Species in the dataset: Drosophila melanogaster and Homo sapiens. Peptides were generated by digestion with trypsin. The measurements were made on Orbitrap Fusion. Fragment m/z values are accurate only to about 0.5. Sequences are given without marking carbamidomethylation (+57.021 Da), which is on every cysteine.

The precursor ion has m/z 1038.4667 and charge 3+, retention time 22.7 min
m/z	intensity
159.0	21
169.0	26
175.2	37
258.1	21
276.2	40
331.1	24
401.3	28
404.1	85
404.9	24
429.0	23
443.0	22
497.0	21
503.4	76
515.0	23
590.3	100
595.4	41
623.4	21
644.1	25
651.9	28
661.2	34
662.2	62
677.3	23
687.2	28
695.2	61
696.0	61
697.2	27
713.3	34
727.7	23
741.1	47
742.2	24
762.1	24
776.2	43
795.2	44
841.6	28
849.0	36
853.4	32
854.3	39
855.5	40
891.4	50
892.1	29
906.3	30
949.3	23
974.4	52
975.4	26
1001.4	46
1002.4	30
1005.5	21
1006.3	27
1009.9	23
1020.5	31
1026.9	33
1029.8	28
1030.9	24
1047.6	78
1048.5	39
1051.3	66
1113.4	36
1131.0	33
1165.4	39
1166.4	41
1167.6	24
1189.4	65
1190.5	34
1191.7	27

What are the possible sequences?
IASSSSHAIFMGLAGSTNDTNCDDASVQTR
Conf.: confident
Other candidates: none

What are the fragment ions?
{"175.2": "y1", "276.2": "y2", "404.1": "y3", "503.4": "y4", "590.3": "y5", "661.2": "y6", "776.2": "y7", "891.4": "y8", "1051.3": "y9", "1165.4": "y10", "906.3": "y17++", "1131.0": "y21++", "741.1": "b8", "854.3": "b9", "1001.4": "b10", "1189.4": "b12", "595.4": "b12++", "651.9": "b13++", "687.2": "b14++", "258.1": "y2-H2O", "515.0": "b6-H2O", "331.1": "y6++ or a4", "742.2": "b8 13C", "1002.4": "b10 13C", "1190.5": "b12 13C"}

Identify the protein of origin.
RNA-binding protein spenito (nito, Q7KMJ6, Drosophila melanogaster), residues 693 to 722.